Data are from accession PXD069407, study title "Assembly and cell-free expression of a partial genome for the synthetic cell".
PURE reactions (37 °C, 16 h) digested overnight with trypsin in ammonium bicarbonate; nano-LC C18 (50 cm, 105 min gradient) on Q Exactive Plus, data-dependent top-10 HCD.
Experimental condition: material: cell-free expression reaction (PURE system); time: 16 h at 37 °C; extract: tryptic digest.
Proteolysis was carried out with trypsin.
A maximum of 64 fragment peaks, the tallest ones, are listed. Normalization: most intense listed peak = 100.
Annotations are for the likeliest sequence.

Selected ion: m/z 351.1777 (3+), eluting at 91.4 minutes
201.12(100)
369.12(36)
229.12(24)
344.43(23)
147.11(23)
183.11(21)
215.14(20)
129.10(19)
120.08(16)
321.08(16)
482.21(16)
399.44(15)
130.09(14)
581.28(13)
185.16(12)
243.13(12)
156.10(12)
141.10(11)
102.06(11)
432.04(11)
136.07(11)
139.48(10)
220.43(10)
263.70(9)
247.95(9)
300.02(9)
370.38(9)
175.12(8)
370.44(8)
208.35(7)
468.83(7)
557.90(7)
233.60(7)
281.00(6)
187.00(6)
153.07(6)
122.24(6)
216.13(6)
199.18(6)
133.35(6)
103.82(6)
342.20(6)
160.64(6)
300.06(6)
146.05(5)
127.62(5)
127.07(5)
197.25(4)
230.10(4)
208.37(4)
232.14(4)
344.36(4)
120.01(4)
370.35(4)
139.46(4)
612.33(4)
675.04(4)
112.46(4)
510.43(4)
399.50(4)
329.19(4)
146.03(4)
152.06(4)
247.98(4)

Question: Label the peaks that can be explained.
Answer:
- y1 +K, 147.11
- y2 +C[Cysteinyl], 369.12
- y3 +I, 482.21
- y4 +V, 581.28
- b2 +DI, 229.12
- b3 +L, 342.20
- y1-H2O, 129.10
- y1-NH3, 130.09
- a2, 201.12
- E immonium, 102.06

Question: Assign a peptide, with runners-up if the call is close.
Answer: DILEVIC[Cysteinyl]K - 0.90

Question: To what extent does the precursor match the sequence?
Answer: Theory gives m/z 351.1769; the error is then +2.2 ppm.